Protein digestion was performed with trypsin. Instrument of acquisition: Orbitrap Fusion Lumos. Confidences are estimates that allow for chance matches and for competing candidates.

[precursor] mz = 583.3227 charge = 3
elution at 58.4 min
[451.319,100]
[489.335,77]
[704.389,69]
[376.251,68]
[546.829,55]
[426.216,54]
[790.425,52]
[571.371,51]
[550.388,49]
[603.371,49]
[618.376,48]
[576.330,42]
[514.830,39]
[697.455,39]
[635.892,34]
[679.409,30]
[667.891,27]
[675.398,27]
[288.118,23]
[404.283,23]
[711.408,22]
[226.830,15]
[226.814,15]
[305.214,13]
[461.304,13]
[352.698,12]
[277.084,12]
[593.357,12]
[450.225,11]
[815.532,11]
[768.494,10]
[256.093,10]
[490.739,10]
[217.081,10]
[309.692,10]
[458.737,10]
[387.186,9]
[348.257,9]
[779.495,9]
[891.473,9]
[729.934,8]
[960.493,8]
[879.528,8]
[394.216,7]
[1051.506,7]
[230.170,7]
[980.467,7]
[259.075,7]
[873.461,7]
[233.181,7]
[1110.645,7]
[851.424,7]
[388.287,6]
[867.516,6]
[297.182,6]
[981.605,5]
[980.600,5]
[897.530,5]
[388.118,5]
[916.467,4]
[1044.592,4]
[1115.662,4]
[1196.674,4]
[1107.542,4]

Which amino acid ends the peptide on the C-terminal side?
Lysine, written K.

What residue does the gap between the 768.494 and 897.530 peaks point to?
Difference 129.036, in line with glutamate (E) (residue mass 129.043).

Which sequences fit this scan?
[TMTpro]-VGDQM[Oxidation]EAFVK[TMTpro] [99%]

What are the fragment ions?
305.214 = intact tag, 404.283 = b1+, 451.319 = y1+, 461.304 = b2+, 550.388 = y2+, 576.330 = b3+, 697.455 = y3+, 704.389 = b4+, 768.494 = y4+, 851.424 = b5+, 879.528 = y5-H2O+, 897.530 = y5+, 916.467 = b6-CH4SO+, 980.467 = b6+, 1051.506 = b7+